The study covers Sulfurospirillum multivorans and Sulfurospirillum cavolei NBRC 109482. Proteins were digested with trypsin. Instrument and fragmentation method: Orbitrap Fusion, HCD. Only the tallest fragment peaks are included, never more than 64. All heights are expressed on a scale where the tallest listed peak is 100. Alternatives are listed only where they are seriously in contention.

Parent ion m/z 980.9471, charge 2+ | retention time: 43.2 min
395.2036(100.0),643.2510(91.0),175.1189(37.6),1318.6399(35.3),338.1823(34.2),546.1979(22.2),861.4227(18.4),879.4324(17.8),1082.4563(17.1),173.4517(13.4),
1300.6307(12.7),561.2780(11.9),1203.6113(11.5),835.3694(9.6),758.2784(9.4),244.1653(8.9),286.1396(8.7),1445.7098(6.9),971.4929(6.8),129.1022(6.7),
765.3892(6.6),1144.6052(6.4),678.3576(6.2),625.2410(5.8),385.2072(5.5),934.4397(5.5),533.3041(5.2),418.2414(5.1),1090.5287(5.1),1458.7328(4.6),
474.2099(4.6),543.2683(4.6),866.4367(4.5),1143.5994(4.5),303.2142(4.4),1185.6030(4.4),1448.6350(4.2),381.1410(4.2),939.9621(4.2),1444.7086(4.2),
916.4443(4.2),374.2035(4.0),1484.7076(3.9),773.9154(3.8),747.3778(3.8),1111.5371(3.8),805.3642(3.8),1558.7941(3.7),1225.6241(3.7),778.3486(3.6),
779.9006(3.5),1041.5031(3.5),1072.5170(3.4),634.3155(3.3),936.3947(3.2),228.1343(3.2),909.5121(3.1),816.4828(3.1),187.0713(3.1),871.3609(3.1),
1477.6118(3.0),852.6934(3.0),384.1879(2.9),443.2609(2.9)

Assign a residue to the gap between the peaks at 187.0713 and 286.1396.
Difference 99.0683, in line with valine (V) (residue mass 99.0684).

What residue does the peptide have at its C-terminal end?
Arginine, i.e. R.

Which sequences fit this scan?
* EGVVVGHSNPNLDPC(triox)GYR | 0.90

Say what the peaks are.
175.1189 (y1) | 187.0713 (b2) | 228.1343 (internal-NL) | 286.1396 (b3) | 338.1823 (y2) | 385.2072 (b4) | 395.2036 (y3) | 546.1979 (y4) | 643.2510 (y5) | 678.3576 (b7) | 747.3778 (b8-H2O) | 758.2784 (y6) | 765.3892 (b8) | 861.4227 (b9-H2O) | 871.3609 (y7) | 879.4324 (b9) | 1072.5170 (b11-H2O) | 1082.4563 (y9) | 1090.5287 (b11) | 1185.6030 (b12-H2O) | 1203.6113 (b12) | 1300.6307 (b13-H2O) | 1318.6399 (b13) | 1477.6118 (y13)

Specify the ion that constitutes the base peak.
The peak at m/z 395.2036 is the ion y3, which here means the last 3 residues (GYR), charge 1+.

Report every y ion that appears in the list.
y1, y2, y3, y4, y5, y6, y7, y9 and y13.

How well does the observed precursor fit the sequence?
m/z (calc) = 980.9445; error = +2.6 ppm.

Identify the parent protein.
Tungstate ABC transporter substrate-binding protein WtpA (CFH80_07235, A0A2D3WFZ1, Sulfurospirillum cavolei), residues 127 to 144 (other genes whose proteins hold it: 1).